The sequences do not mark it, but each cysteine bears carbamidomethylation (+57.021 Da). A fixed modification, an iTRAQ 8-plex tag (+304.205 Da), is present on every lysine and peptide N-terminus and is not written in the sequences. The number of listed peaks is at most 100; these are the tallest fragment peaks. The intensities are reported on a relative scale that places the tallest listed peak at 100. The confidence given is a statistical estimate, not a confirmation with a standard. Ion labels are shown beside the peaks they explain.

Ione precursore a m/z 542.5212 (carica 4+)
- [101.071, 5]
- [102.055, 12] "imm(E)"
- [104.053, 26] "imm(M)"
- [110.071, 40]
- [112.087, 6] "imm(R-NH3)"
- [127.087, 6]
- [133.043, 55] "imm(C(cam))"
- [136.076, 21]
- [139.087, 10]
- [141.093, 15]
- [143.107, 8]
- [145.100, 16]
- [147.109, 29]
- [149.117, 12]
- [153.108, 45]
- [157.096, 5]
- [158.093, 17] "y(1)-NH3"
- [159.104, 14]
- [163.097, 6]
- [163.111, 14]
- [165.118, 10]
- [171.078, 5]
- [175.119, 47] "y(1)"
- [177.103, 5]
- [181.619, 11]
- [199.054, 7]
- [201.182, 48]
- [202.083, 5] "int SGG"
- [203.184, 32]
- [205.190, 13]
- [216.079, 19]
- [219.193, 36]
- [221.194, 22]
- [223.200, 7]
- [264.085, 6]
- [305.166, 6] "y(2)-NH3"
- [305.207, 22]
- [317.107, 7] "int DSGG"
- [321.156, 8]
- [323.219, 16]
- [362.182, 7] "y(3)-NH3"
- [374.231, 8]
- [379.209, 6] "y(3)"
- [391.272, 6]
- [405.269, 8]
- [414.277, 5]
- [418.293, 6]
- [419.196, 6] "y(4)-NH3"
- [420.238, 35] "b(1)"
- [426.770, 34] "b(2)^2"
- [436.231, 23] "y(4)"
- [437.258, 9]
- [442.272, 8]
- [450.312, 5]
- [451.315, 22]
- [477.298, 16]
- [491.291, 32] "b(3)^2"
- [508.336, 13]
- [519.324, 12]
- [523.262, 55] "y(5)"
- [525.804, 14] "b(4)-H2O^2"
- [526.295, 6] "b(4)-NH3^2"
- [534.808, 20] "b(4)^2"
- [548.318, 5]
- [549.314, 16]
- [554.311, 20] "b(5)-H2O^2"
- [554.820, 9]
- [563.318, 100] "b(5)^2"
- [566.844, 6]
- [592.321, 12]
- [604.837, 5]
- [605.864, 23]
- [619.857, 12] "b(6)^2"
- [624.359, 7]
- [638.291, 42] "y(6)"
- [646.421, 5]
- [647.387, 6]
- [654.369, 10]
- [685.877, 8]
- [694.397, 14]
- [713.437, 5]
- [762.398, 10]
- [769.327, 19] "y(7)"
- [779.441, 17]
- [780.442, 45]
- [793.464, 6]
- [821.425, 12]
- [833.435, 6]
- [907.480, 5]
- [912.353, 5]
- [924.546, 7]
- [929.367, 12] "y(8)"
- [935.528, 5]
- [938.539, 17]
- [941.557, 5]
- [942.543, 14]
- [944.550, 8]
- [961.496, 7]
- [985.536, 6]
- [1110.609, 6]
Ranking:
  DKESGICMDSGGFR [confident]
Formula: C76[13C]14H147N25[15N]2O30S2
Measured neutral mass: 2166.056 Da

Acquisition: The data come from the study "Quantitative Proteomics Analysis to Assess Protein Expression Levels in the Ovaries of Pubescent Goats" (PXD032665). The sample was obtained from Capra hircus. Sample details: strain: Anhui white goat; material: ovary; itraq mix: prepubertal and pubertal ovaries. Cleaved with trypsin. Acquired on Q Exactive HF.